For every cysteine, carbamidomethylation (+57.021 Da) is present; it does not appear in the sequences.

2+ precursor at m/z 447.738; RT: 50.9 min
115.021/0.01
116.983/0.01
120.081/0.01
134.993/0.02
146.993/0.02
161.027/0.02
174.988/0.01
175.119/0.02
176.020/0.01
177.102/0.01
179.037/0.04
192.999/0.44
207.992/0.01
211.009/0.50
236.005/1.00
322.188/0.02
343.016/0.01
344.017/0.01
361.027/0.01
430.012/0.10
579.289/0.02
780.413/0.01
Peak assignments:
120.081 → immonium F
175.119 → y1+
177.102 → a2+
Candidate peptides:
1) GFTTVVDR - toss-up, 60%
Neutral mass: 893.461 Da

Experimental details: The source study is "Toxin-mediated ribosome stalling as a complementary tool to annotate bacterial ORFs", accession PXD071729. The specimen is from Mycobacterium tuberculosis H37Rv. Protein cleavage by trypsin. The mass spectrometer was Orbitrap Eclipse.